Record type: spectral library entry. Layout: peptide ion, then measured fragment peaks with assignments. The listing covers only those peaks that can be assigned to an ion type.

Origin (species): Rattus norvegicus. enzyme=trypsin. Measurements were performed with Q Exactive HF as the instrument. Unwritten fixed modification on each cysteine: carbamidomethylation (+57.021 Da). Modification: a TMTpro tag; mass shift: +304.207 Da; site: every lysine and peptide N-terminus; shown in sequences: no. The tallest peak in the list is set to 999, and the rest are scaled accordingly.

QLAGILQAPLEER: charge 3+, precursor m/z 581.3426
<pre>
175.119   109 y1
183.149   64 int PL-CO
211.144   50 int PL
242.150   80 int LQ
304.161   113 y2
305.214   55 cleaved tag
340.186   42 int PLE
405.278   25 a1
433.204   40 y3
433.273   230 b1
518.362   23 a2
546.289   58 y4
546.358   217 b2
617.394   240 b3
643.341   619 y5
674.415   999 b4
697.350   25 y6-NH3
714.378   400 y6
759.504   130 a5
787.499   481 b5
824.425   82 y7-H2O
825.412   185 y7-NH3
842.436   362 y7
900.583   95 b6
955.520   215 y8
1125.627   51 y10
</pre>
Posterior probability: 0.99

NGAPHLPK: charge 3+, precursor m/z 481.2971
<pre>
110.071   202 imm H
207.124   168 int PH-CO
235.119   80 int PH
305.215   47 cleaved tag
348.203   11 int PHL
419.258   22 b1
451.320   142 y1
476.279   190 b2
519.321   86 a3
547.316   999 b3
548.373   753 y2
644.369   142 b4
661.457   60 y3
753.433   276 a5
781.428   349 b5
798.515   12 y4
895.572   14 y5
</pre>
Posterior probability: 0.99

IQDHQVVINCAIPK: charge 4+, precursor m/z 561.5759
<pre>
110.071   48 imm H
228.134   28 int QV
275.081   11 int NC
305.215   44 cleaved tag
327.203   14 int QVV
418.298   23 b1
451.320   200 y1
504.283   24 b6-H2O++
504.779   13 b6-NH3++
546.357   13 b2
548.373   999 y2
553.818   15 b7-H2O++
661.384   60 b3
661.456   19 y3
770.448   52 a4
798.442   173 b4
898.506   85 a5
908.488   21 b5-H2O
926.501   703 b5
997.574   119 a6
1025.569   882 b6
1096.644   115 a7
1107.614   26 b7-NH3
1124.638   971 b7
1209.727   40 a8
1237.722   273 b8
1323.769   35 a9
1334.746   14 b9-NH3
1351.766   196 b9
1483.801   32 a10
1494.777   15 b10-NH3
1511.796   104 b10
</pre>
Posterior probability: 0.99

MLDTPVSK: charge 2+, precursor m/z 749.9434
<pre>
305.215   265 cleaved tag
408.260   150 a1
436.255   491 b1
451.320   379 y1
538.352   468 y2
549.339   208 b2
637.423   53 y3
664.366   994 b3
734.474   999 y4
737.419   109 a4
765.415   612 b4
835.521   597 y5
862.467   74 b5
933.540   83 a6
950.549   208 y6
961.536   257 b6
1048.569   129 b7
1063.633   229 y7
</pre>
Posterior probability: 0.99